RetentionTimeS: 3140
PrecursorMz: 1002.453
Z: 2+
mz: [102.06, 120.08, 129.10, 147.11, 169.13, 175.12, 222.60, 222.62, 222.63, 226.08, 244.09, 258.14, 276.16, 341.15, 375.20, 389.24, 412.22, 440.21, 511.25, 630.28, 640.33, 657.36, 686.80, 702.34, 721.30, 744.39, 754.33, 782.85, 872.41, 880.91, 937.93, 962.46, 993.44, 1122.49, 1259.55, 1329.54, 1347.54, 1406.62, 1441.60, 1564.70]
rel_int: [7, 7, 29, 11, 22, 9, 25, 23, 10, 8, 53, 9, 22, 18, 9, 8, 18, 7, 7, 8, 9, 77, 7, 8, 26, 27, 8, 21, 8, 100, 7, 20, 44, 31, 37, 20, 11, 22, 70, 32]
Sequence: ENPVGTFHC(cam)SMSPGNLEK
Confidence in the match: secure, 99%
Intensity explained: 72%; Source protein: Tyrosine-protein phosphatase non-receptor type 9 (PTPN9, P43378)
Peak assignments: y16²⁺ 880.91, y6 657.36, b2 244.09, p-H2O²⁺ 993.44, y11 1259.55, y10 1122.49, y1-H2O 129.10, y7 744.39, y12 1406.62, y2 276.16, y14²⁺ 782.85, y9 962.46, b12-H2O 1329.54, a4 412.22, b3 341.15, b12 1347.54, y1 147.11, y2-H2O 258.14, y6-NH3 640.33, y3 389.24, b2-H2O 226.08, y13²⁺ 754.33, y11²⁺ 630.28, imm F 120.08, y17²⁺ 937.93, a1 102.06, b4 440.21, internal PGNLE 511.25

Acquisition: Material from Homo sapiens was analysed. The sample: material: bladder tissue; method: LC-MS/MS, Q Exactive HF. Digestion protease: trypsin. Fragmented by HCD.